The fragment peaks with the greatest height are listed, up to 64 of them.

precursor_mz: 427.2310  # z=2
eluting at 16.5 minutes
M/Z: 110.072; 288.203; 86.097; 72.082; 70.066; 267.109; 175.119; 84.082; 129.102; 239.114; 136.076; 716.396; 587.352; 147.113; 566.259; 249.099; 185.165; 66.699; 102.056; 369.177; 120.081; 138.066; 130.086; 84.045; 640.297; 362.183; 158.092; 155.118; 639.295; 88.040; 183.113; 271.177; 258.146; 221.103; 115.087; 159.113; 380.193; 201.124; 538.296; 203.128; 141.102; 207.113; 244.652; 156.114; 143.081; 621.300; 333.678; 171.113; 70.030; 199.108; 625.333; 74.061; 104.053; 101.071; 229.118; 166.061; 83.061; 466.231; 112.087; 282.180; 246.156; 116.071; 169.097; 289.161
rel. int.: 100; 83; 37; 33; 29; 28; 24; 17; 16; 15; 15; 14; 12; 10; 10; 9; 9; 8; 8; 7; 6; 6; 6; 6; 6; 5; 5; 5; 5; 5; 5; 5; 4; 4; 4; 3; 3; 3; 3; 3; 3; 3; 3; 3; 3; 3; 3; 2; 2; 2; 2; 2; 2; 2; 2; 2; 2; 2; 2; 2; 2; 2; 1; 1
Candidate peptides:
1. HELADIR | 99%
Modified residues: none; Molecular formula: C36H60N12O12; Theoretical neutral mass: 852.4454 Da; Matched intensity: 60%; Bond coverage: 5 of 6; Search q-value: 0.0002; Protein match: TPR domain protein (MXAN_1144, Q1DD69); Position in protein: 70-76; Organism: Myxococcus xanthus; Observed mass: 852.447 Da; Order not fixed by the main ion series: A4-D5
Fragment annotation: immonium H (110.072) | y2+ (288.203) | immonium L/I (86.097) | b2+ (267.109) | y1+ (175.119) | a2+ (239.114) | y6+ (716.396) | y5+ (587.352) | b5+ (566.259) | b2-H2O+ (249.099) | immonium E (102.056) | immonium E-H2O (84.045) | b3-H2O+ (362.183) | y1-NH3+ (158.092) | immonium D (88.040) | y2-NH3+ (271.177) | b3+ (380.193) | int(DI-CO) (201.124) | int(DI) (229.118) | immonium R-NH3 (112.087)

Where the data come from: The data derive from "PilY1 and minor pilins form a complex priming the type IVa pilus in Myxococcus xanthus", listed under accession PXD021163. The sample under study is from Myxococcus xanthus DK 1622. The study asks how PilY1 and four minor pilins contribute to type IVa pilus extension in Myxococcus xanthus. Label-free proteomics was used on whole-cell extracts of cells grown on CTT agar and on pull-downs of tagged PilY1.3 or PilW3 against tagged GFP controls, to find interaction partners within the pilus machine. The sample: strain: DK1622 derivative. The protease used was trypsin. The peptides were measured on Q Exactive.